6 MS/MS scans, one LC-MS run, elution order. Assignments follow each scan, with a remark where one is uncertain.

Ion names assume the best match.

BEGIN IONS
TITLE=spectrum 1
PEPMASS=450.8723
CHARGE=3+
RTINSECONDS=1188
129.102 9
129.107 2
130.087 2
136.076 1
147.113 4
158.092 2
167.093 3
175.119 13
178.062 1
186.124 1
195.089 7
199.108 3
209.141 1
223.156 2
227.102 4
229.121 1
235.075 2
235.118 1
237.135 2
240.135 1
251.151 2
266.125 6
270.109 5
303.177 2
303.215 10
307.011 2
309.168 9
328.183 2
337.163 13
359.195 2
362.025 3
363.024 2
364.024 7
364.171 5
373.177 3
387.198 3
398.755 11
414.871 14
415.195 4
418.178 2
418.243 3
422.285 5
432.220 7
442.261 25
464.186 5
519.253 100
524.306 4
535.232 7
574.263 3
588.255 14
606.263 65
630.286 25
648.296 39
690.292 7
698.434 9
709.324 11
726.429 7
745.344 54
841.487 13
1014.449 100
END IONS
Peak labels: 175.119 -> y1 +R, 303.177 -> y2 +Q, 432.220 -> y3 +Q[Deamidated], 519.253 -> y4 +S, 648.296 -> y5 +E, 745.344 -> y6 +P, 373.177 -> y6^2, 1014.449 -> y9 +PGD, 337.163 -> b4, 606.263 -> b7 +PGD, 158.092 -> y1-NH3, 415.195 -> y3-NH3, 630.286 -> y5-H2O, 364.171 -> y6-H2O^2, 588.255 -> b7-H2O, 309.168 -> a4, 167.093 -> internal-GH-CO, 195.089 -> internal-GH, 199.108 -> internal-PE-CO, 227.102 -> internal-PE, 235.118 -> internal-HP, 266.125 -> internal-AGH, 270.109 -> internal-PGD
Possible sequences: {"AAGHPGDPESQ[Deamidated]QR": "75%", "AAGHPGDPESQQ[Deamidated]R": "25%"}
Too few site-determining ions to place the modification firmly.

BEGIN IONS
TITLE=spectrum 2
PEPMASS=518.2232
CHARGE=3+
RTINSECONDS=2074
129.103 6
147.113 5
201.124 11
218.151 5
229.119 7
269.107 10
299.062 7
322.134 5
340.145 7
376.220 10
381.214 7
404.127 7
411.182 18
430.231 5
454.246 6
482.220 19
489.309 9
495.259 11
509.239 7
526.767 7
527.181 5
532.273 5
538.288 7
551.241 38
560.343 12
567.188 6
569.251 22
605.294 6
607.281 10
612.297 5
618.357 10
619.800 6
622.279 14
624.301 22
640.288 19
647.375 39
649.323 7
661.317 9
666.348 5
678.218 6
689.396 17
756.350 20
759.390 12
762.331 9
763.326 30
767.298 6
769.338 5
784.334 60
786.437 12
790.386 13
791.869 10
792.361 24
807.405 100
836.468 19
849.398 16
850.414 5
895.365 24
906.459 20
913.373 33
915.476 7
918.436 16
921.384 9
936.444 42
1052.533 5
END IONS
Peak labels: 147.113 -> y1 +K, 218.151 -> y2 +A, 381.214 -> y3 +Y, 495.259 -> y4 +N, 624.301 -> y5 +Q[Deamidated], 784.334 -> y6 +C[Carbamidomethyl], 913.373 -> y7 +E, 269.107 -> b2 +HM, 340.145 -> b3 +A, 411.182 -> b4 +A, 482.220 -> b5 +A, 569.251 -> b6 +S, 640.288 -> b7 +A, 769.338 -> b8 +E, 129.103 -> y1-H2O, 201.124 -> y2-NH3, 767.298 -> y6-NH3, 895.365 -> y7-H2O, 322.134 -> b3-H2O, 551.241 -> b6-H2O, 622.279 -> b7-H2O, 612.297 -> a7, 404.127 -> internal-C[Carbamidomethyl]Q[Deamidated]N, 567.188 -> internal-C[Carbamidomethyl]Q[Deamidated]NY
Possible sequences: {"HMAAASAEC[Carbamidomethyl]Q[Deamidated]NYAK": "90%", "HMAAASAEC[Carbamidomethyl]QN[Deamidated]YAK": "10%"}
Too few site-determining ions to place the modification firmly.
Calculated mass: 1551.6446 Da
Backbone bonds with an ion: 12 of 13

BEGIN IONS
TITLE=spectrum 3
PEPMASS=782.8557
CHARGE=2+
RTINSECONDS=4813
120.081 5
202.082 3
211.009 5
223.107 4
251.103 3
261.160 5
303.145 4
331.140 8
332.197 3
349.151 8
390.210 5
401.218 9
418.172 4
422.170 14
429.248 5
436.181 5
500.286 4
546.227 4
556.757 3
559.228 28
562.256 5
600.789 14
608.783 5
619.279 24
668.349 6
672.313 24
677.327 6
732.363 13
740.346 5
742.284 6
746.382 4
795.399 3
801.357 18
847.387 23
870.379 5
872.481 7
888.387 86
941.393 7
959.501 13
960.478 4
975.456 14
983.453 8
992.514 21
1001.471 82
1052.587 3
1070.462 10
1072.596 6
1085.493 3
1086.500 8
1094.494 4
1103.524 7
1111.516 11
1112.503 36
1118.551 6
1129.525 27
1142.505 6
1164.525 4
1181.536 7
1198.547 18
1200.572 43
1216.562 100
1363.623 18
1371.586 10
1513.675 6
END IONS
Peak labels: 422.170 -> y3 +C[Carbamidomethyl]DK, 559.228 -> y4 +H, 672.313 -> y5 +L, 801.357 -> y6 +E, 888.387 -> y7 +S, 1001.471 -> y8 +L, 1129.525 -> y9 +Q, 1216.562 -> y10 +S, 608.783 -> y10^2, 1363.623 -> y11 +F, 202.082 -> b2 +[Carbamyl]-GT, 349.151 -> b3 +F, 436.181 -> b4 +S, 677.327 -> b6 +QL, 870.379 -> y7-H2O, 983.453 -> y8-H2O, 1111.516 -> y9-H2O, 1112.503 -> y9-NH3, 556.757 -> y9-NH3^2, 1198.547 -> y10-H2O, 331.140 -> b3-H2O, 418.172 -> b4-H2O, 546.227 -> b5-H2O, 120.081 -> immonium F
Possible sequences: {"[Carbamyl]-GTFSQLSELHC[Carbamidomethyl]DK": "85%"}
Calculated mass: 1563.6988 Da
Backbone bonds with an ion: 9 of 12

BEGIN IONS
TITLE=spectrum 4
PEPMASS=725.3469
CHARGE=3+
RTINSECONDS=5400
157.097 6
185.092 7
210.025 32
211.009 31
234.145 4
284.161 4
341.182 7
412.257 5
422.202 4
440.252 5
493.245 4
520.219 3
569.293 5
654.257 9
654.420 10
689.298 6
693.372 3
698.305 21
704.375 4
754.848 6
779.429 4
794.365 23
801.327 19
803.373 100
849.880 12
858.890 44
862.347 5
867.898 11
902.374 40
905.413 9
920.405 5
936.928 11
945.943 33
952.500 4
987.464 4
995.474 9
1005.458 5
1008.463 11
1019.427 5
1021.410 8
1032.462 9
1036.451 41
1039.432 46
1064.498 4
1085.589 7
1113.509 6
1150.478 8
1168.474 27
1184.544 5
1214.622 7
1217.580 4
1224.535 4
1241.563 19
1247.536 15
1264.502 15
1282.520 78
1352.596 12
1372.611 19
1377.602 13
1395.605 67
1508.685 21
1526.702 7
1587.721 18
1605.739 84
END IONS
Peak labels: none made
Possible sequences: none found

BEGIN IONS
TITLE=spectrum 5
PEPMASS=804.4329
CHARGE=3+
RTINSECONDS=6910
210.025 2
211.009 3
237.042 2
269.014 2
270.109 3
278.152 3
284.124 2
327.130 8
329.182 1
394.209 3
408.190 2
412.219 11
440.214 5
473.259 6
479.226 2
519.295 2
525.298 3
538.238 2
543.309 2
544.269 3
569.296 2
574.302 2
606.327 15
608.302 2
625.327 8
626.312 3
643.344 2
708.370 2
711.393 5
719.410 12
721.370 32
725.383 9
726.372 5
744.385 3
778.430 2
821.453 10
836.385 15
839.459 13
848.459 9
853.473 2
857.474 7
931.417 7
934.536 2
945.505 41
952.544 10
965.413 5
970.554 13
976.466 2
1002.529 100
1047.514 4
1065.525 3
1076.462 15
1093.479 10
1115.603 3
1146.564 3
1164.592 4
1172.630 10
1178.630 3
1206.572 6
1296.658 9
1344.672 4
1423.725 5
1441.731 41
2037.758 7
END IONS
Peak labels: 278.152 -> y2 +MK, 519.295 -> y5 +AAV, 606.327 -> y6 +S, 719.410 -> y7 +I, 848.459 -> y8 +E, 945.505 -> y9 +P, 473.259 -> y9^2, 1002.529 -> y10 +G, 1115.603 -> y11 +I, 1172.630 -> y12 +G, 1344.672 -> y14 +GD, 1441.731 -> y15 +P, 721.370 -> y15^2, 544.269 -> b6, 643.344 -> b7 +V, 744.385 -> b8 +T, 857.474 -> b9 +L, 970.554 -> b10 +I, 1296.658 -> b14, 1423.725 -> y15-H2O, 625.327 -> b7-H2O, 626.312 -> b7-NH3, 726.372 -> b8-H2O, 839.459 -> b9-H2O, 952.544 -> b10-H2O, 270.109 -> internal-PGD, 284.124 -> internal-GPE, 327.130 -> internal-PGDG, 329.182 -> internal-VQT, 440.214 -> internal-PGDGI
Possible sequences: {"TGGVQTVTLIPGDGIGPEISAAVMK": "99%"}
Calculated mass: 2410.2778 Da
Backbone bonds with an ion: 15 of 24

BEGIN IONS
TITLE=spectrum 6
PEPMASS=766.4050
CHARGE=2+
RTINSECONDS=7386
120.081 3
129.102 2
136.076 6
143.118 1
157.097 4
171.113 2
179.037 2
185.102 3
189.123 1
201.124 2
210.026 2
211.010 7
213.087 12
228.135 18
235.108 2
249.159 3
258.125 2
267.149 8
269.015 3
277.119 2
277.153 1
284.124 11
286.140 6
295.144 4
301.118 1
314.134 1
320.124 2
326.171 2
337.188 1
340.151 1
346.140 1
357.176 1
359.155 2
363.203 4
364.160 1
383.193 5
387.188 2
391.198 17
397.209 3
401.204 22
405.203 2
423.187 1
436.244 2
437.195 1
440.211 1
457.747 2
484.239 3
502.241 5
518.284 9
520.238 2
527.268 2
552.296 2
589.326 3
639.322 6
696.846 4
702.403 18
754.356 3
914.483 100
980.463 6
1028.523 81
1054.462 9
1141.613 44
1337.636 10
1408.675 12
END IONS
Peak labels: 405.203 -> y3 +EEK, 518.284 -> y4 +L, 589.326 -> y5 +A, 702.403 -> y6 +L, 914.483 -> y8 +PD, 457.747 -> y8^2, 1028.523 -> y9 +N, 1141.613 -> y10 +I, 157.097 -> b1 +[Carbamyl]-L, 228.135 -> b2 +A, 391.198 -> b3 +Y, 387.188 -> y3-H2O, 129.102 -> a1, 363.203 -> a3, 213.087 -> internal-PD, 235.108 -> internal-AY, 249.159 -> internal-YI-CO, 277.153 -> internal-YI, 326.171 -> internal-PDL, 397.209 -> internal-PDLA, 440.211 -> internal-INPD, 136.076 -> immonium Y
Possible sequences: {"[Carbamyl]-LAYINPDLALEEK": "90%"}
Calculated mass: 1530.7930 Da
Backbone bonds with an ion: 9 of 12

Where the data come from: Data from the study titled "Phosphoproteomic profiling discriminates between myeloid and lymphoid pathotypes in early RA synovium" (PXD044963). The material is from Homo sapiens. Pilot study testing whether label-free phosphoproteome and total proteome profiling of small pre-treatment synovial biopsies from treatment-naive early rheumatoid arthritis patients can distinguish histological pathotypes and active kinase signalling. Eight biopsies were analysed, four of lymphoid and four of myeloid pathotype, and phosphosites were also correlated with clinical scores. Sample conditions: material: synovial tissue biopsy; clinical group: rheumatoid arthritis, lymphoid pathotype; treatment: none (treatment-naive); extract: total proteome. Proteins were digested with trypsin. Acquisition instrument: Q Exactive.